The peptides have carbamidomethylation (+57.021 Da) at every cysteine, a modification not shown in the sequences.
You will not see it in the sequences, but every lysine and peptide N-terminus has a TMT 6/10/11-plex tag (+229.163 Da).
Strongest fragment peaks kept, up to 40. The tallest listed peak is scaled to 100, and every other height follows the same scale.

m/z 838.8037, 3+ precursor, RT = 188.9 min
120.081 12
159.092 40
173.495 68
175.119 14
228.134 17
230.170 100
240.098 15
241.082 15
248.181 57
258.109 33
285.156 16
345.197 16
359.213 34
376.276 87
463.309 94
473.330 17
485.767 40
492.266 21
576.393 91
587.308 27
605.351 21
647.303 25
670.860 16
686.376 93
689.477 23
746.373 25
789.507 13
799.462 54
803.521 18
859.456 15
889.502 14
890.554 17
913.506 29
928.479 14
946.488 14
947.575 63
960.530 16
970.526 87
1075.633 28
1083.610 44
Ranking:
1. EPMVINGIQEVQGSNILSK | 99%
Modifications: only the fixed ones
Calculated mass: 2513.3929 Da
Precursor mass error: -1.4 ppm
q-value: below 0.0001
Assignments: y1 +K = 376.28; y2 +S = 463.31; y3 +L = 576.39; y4 +I = 689.48; y5 +N = 803.52; y6 +S = 890.55; y7 +G = 947.58; y8 +Q = 1075.63; b1 +E = 359.21; b3 +PM = 587.31; b4 +V = 686.38; b5 +I = 799.46; b6 +N = 913.51; b7 +G = 970.53; b8 +I = 1083.61; internal-IN = 228.13; internal-QE-H2O = 240.10; internal-QE = 258.11; internal-ING = 285.16; whole tag = 230.17

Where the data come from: Organism: Sus scrofa domesticus. The peptides result from digestion with trypsin. Data were collected with HCD fragmentation on Orbitrap Fusion.